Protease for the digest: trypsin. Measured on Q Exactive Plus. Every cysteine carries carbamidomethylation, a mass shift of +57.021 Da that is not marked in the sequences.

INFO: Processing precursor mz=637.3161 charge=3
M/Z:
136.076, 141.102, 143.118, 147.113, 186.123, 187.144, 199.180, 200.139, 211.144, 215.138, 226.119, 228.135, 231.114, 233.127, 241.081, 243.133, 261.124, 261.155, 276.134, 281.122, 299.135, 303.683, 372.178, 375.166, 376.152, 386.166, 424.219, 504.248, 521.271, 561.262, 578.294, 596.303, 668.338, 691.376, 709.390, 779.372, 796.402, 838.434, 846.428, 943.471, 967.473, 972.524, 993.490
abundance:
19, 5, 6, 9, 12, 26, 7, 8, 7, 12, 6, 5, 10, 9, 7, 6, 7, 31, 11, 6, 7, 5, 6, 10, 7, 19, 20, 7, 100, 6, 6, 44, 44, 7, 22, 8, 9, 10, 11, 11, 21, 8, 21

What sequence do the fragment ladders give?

Precursor at m/z 637.3161 and 3+, hence neutral mass 1908.926 Da.

y series, read from the C-terminus, beginning at water plus a proton (19.018):
y1 147.113: +128.095 = K
y2 261.155: +114.042 = N
y3 424.219: +163.064 = Y
y4 521.271: +97.052 = P
y5 668.338: +147.067 = F
y6 796.402: +128.064 = Q
y7 943.471: +147.069 = F
Beyond the last y ion, up to the whole peptide (MH+): 966.46 = a gap (residues unknown)

b ladder (N-terminus first), start = proton (1.007):
b? 299.135: +298.128 = a gap (residues unknown)
b? 386.166: +87.031 = S
b? 596.303: +210.137 = maybe L/I + P; order not shown
b? 709.390: +113.087 = L/I
b? 838.434: +129.044 = E
b? 967.473: +129.039 = E

Putting the steps together: <298.128>S<210.137>LEEFQFPYNK. This is not a full sequence. L = Leu or Ile.

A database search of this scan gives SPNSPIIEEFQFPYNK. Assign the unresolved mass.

The gap of 298.128 is SPN, calculated 298.128.
The gap of 210.137 is PI, calculated 210.137.
Its calculated mass is 1908.926 Da, and the precursor gives 1908.926.

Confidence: near certain
Annotation: 521.271: y4 | 668.338: y5 | 596.303: b6 | 261.155: y2 | 709.390: b7 | 967.473: b9 | 424.219: y3 | 136.076: imm(Y) | 386.166: b4 | 215.138: internal IE-CO | 276.134: internal FQ | 943.471: y7 | 375.166: internal PYN | 838.434: b8 | 233.127: internal PY-CO | 147.113: y1 | 796.402: y6 | 779.372: y6-NH3 | 299.135: b3 | 691.376: b7-H2O | 504.248: y4-NH3 | 211.144: internal PI | 261.124: internal PY | 578.294: b6-H2O | 243.133: internal IE | 372.178: internal IEE | 281.122: b3-H2O